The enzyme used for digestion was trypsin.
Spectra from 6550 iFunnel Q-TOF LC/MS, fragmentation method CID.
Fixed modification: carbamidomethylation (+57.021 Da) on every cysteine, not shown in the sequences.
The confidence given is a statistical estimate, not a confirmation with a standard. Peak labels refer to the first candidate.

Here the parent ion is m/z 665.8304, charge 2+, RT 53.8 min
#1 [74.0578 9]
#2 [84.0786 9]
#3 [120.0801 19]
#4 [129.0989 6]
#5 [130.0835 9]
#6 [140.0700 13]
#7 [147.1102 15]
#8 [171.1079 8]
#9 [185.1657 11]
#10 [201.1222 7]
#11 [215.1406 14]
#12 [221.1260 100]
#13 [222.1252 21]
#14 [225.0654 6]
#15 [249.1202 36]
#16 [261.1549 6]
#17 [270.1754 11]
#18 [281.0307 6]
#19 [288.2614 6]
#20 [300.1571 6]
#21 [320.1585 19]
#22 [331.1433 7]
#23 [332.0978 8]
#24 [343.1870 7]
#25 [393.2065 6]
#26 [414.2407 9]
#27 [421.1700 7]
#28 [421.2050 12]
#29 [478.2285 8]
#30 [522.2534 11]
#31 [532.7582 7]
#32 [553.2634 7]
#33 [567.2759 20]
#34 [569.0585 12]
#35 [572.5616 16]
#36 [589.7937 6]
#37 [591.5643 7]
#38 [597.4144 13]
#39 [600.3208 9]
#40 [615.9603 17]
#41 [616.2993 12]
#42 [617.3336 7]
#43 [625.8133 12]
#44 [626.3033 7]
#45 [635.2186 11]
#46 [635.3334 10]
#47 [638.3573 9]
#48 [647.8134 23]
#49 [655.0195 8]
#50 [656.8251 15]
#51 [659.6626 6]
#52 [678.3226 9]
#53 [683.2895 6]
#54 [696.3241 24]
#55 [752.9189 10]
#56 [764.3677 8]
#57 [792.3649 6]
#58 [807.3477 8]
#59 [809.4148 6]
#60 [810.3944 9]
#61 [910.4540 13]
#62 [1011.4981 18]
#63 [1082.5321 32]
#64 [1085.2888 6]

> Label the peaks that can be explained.
mz,ion
120.0801,Imm-F
147.1102,y1
221.1260,a2
249.1202,b2
320.1585,b3
421.1700,int(QEY)
421.2050,b4
522.2534,b5
532.7582,y9-H2O(2+)
567.2759,y4
617.3336,b6-H2O
635.3334,b6
656.8251,precursor-H2O(2+)
678.3226,y5-H2O
696.3241,y5
764.3677,b7
792.3649,y6-NH3
809.4148,y6
910.4540,y7
1011.4981,y8
1082.5321,y9

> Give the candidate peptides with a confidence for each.
TFATTLEQEYK
Probability correct: 99%
Could also be: none